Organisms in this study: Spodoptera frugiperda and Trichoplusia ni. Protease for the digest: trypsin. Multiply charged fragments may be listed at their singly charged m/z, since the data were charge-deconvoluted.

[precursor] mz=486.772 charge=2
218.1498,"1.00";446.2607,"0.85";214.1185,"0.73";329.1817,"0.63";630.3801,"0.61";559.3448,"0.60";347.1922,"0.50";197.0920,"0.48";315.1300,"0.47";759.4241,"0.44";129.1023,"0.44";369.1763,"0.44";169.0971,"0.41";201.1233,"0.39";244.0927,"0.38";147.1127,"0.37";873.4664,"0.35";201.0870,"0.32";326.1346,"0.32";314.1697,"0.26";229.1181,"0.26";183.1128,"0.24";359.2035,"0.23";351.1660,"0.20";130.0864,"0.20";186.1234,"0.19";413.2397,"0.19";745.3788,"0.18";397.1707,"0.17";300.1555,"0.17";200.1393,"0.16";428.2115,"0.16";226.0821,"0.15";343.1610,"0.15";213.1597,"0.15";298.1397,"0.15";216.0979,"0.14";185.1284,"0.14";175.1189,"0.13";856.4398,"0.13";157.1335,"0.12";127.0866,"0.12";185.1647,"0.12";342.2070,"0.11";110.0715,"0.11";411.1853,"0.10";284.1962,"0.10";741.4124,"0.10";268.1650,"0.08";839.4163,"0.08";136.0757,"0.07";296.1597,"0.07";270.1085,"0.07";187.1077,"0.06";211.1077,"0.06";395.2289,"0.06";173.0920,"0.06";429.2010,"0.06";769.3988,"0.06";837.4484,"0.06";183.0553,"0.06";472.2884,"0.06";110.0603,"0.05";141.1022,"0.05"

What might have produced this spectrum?
VNEAIVEAK [99%]

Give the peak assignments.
{"147.1127": "y(1)", "218.1498": "y(2)", "347.1922": "y(3)", "446.2607": "y(4)", "559.3448": "y(5)", "630.3801": "y(6)", "759.4241": "y(7)", "873.4664": "y(8)", "214.1185": "b(2)", "343.1610": "b(3)", "129.1023": "y(1)-H2O", "130.0864": "y(1)-NH3", "200.1393": "y(2)-H2O", "201.1233": "y(2)-NH3", "329.1817": "y(3)-H2O", "741.4124": "y(7)-H2O", "856.4398": "y(8)-NH3", "197.0920": "b(2)-NH3", "326.1346": "b(3)-NH3", "397.1707": "b(4)-NH3", "186.1234": "a(2)", "157.1335": "AI-CO internal", "173.0920": "EA-CO internal", "185.1284": "AI internal", "185.1647": "IV-CO internal", "201.0870": "EA internal", "211.1077": "VE-H2O internal", "213.1597": "IV internal", "216.0979": "NE-CO internal", "226.0821": "NE-H2O internal", "229.1181": "VE internal", "244.0927": "NE internal", "284.1962": "AIV internal", "296.1597": "EAI-H2O internal", "300.1555": "VEA internal", "314.1697": "EAI internal", "315.1300": "NEA internal", "413.2397": "EAIV internal", "428.2115": "NEAI internal"}

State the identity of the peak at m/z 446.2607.
The signal at m/z 446.2607 corresponds to y(4), namely the last 4 residues (VEAK), charge 1+.

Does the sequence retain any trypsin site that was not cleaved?
None present.

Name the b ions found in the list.
b2 and b3.

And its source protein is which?
Double-strand break repair protein (LOC118263515, A0A2H1WIB5, Spodoptera frugiperda), residues 337 to 345.